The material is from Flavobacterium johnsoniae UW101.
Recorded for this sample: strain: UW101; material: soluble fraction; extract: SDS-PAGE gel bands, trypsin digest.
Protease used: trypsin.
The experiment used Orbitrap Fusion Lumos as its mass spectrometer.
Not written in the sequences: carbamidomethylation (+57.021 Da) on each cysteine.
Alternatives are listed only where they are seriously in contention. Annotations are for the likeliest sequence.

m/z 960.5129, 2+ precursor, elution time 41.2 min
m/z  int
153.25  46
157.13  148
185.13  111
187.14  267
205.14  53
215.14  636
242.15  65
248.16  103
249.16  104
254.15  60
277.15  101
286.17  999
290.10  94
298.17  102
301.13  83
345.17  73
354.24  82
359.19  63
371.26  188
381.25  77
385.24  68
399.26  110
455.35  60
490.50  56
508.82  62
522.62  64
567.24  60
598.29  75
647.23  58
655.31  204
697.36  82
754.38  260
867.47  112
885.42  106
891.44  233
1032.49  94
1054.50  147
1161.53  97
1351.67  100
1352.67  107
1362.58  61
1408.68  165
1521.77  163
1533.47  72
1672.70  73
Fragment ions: 248.16 is y2 +TK, 655.31 is y5 +MFE, 754.38 is y6 +V, 891.44 is y7 +H, 1054.50 is y8 +Y, 1351.67 is y11 +PSL, 1408.68 is y12 +G, 1521.77 is y13 +I, 215.14 is b2 +TL, 286.17 is b3 +A, 399.26 is b4 +I, 359.19 is y3-H2O, 381.25 is b4-H2O, 187.14 is a2, 371.26 is a4, 157.13 is internal-LA-CO, 185.13 is internal-LA, 249.16 is internal-LY-CO, 277.15 is internal-LY, 298.17 is internal-PSL, 301.13 is internal-YH, 598.29 is internal-PSLYH, 697.36 is internal-PSLYHV, 1352.67 is y11 isotope
Interpretation: TLAIIGPSLYHVMFETK, probability 99%
Mods: none
Elemental formula: C90H142N20O24S
Precursor mass error: -5.9 ppm
Explained intensity: 75%
Bond coverage: 10 of 16
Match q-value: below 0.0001
Protein: Iron-containing alcohol dehydrogenase (Fjoh_0760, A5FLW9)
Organism: Flavobacterium johnsoniae
Measured neutral mass: 1919.011 Da